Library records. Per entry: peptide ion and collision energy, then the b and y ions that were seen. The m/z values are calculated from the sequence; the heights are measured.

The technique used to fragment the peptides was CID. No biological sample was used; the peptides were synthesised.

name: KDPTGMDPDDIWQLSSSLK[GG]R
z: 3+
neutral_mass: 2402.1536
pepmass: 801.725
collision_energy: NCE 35
          mz       Height   annotation
     244.129           30           b2
     341.182           10           b3
     352.706           10         y5++
     373.163           10         b7++
     396.222           20         y6++
     417.257          220           y2
     421.689           10         b8++
     442.230           40           b4
     452.764           50         y7++
     479.203           10         b9++
     499.251           40           b5
     516.793           50         y8++
     530.341          250           y3
     536.716           50        b10++
     593.258           90        b11++
     609.833          130         y9++
     617.373          510           y4
     630.292          160           b6
     666.375           60        y10++
     686.298          210        b12++
     704.405          670           y5
     723.889          120        y11++
     745.319          450           b7
     750.327          550        b13++
     781.402          130        y12++
     791.437         1000           y6
     806.869           50        b14++
     829.928          210        y13++
     842.371          110           b8
     850.385          270        b15++
     887.442          180        y14++
     893.901           50        b16++
     904.521          710           y7
     937.417          100        b17++
     952.962           40        y15++
     957.398           60           b9
     981.473          100        y16++
     993.959           60        b18++
    1031.997           20        y17++
    1032.580          250           y8
    1072.425          210          b10
    1080.523          540        y18++
    1115.028          190        b19++
    1138.037           70        y19++
    1185.509          330          b11
    1218.659           90           y9
    1331.743           10          y10
    1371.589          150          b12
    1499.647           50          b13
    1658.850           20          y13

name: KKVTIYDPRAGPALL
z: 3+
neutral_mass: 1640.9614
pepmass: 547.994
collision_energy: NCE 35
          mz       Height   annotation
     245.186           20           y2
     397.748           50         y8++
     424.747           50         b7++
     473.274           40         b8++
     536.793           30        y10++
     541.334           20           y6
     663.880           30        b12++
     699.399          380        b13++
     755.941         1000        b14++
     757.440          220        y14++
     794.488           20           y8
     848.488           50           b7

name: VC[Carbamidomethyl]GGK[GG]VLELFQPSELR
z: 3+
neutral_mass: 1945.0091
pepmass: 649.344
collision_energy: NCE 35
          mz       Height   annotation
     260.106           60           b2
     288.203           60           y2
     301.169           40         y5++
     317.128           10           b3
     358.181           10         b6++
     365.198           20         y6++
     374.149           20           b4
     414.723           20         b7++
     417.246           20           y3
     438.732           40         y7++
     479.245           50         b8++
     495.274           40         y8++
     504.278           40           y4
     535.787          180         b9++
     559.796           60         y9++
     601.330         1000           y5
     609.321          140        b10++
     616.287          130           b5
     665.872           30        y11++
     673.350          230        b11++
     715.356           70           b6
     729.389          610           y6
     786.941           20        y12++
     815.452           60        y13++
     828.440           90           b7
     829.914           50        b14++
     843.962          280        y14++
     876.457          220           y7
     886.456           10        b15++
     923.978           60        y15++
     957.482           90           b8
     989.541           40           y8
    1070.566          100           b9
    1118.584           30           y9
    1217.635           40          b10
    1345.693           30          b11
    1529.778           20          b13

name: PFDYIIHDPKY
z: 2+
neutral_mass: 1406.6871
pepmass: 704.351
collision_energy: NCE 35
          mz       Height   annotation
     245.128           20           b2
     310.176           50           y2
     360.155           90           b3
     407.229          550           y3
     522.256           70           y4
     523.219           60           b4
     524.777           10         y8++
     582.290           20         y9++
     613.814          370        b10++
     636.303           60           b5
     655.824           30        y10++
     659.315           90           y5
     749.387           70           b6
     772.399           70           y6
     885.483           40           y7
     886.446          110           b7
    1001.473         1000           b8
    1048.546           40           y8
    1098.526           10           b9
    1163.573           50           y9
    1226.620           20          b10

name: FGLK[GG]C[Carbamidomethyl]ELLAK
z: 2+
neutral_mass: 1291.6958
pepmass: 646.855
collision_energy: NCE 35
          mz       Height   annotation
     205.097           40           b2
     218.150          160           y2
     318.181           60           b3
     331.234          220           y3
     425.200           10         b6++
     444.318          230           y4
     481.742           20         b7++
     488.268          510         y7++
     538.284           20         b8++
     544.810          960         y8++
     560.319          460           b4
     573.361          560           y5
     573.802          170         b9++
     720.350          100           b5
     733.391         1000           y6
     849.392          120           b6
     962.476          230           b7
     975.529          420           y7
    1075.560          380           b8
    1088.613           30           y8
    1145.635           40           y9
    1146.598          370           b9

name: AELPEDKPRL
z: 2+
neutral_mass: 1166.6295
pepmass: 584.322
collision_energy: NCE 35
          mz       Height   annotation
     201.087           80           b2
     314.171           50           b3
     379.214           10         y6++
     385.256           90           y3
     427.740          890         y7++
     484.282         1000         y8++
     513.351          240           y4
     518.775          110         b9++
     540.266           30           b5
     548.803           30         y9++
     628.378           90           y5
     655.293           60           b6
     757.420           40           y6
     854.473          410           y7
     967.557           30           y8